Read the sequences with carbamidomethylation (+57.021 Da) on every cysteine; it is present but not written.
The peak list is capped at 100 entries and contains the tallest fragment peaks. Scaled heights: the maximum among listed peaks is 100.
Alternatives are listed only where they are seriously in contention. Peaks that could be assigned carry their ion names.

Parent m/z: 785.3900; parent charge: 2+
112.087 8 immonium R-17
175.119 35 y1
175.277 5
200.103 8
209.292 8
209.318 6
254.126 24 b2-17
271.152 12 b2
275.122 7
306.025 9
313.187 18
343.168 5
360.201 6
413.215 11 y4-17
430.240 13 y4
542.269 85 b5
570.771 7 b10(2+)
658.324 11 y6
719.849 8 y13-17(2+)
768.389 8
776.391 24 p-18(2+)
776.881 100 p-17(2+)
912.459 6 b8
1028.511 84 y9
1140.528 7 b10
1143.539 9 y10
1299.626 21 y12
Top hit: NRGVDLQENNPASR
Reliability: 0.90
Molecular formula: C62H104N24O24; Theoretical neutral mass: 1568.7655 Da; Precursor mass error: -0.1 ppm; Matched intensity: 86%; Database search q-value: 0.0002; Species: Homo sapiens; Residues whose order the peaks leave open: N1-R2, G3-V4, L6-E8, P11-S13

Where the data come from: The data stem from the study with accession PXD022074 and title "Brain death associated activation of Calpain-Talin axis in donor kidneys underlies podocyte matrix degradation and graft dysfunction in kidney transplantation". The sample was prepared from Homo sapiens. Sample conditions: run type: fraction series; material: kidney cortex biopsy, pooled; fraction: gel slice 19. Protease for the digest: trypsin. For these measurements the instrument was Q Exactive HF.